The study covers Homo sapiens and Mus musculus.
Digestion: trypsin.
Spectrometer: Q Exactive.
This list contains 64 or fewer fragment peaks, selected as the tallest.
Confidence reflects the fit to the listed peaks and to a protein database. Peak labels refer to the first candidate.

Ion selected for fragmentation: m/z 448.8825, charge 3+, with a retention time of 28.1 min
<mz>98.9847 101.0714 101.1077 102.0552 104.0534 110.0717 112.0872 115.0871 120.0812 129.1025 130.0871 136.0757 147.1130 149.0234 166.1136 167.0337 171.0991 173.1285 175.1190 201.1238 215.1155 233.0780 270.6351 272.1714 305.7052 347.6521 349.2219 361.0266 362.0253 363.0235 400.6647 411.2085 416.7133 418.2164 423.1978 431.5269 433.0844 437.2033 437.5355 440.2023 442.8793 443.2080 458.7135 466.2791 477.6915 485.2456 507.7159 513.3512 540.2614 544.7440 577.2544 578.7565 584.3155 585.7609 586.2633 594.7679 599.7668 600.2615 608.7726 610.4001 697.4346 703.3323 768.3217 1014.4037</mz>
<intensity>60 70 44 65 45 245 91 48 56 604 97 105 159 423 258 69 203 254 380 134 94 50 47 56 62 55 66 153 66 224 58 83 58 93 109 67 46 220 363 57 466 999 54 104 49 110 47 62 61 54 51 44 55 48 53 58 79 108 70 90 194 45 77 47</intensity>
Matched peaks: 175.1190 [y1 +R], 166.1136 [y2(2+) +R], 544.7440 [y8(2+)], 608.7726 [y9(2+) +Q], 400.6647 [b6(2+)], 507.7159 [b8(2+) +VD], 585.7609 [b9(2+) +R], 215.1155 [y3-NH3(2+)], 347.6521 [y5-H2O(2+)], 599.7668 [y9-H2O(2+)], 600.2615 [y9-NH3(2+)], 577.2544 [b9-NH3(2+)], 101.1077 [a1], 442.8793 [parent-H2O(3+)], 443.2080 [parent-NH3(3+)], 101.0714 [immonium Q], 112.0872 [immonium R-NH3], 136.0757 [immonium Y], 586.2633 [b9(2+) 13C]
Call: KQVNYEVDRR with a calcium ion in place of two protons (+37.947 Da); the site is not settled - 90%
Protein: Acetyl-CoA carboxylase 1 (ACACA, Q13085)
Protein positions: 1338-1347
Taxon: Homo sapiens
Observed mass: 1343.626 Da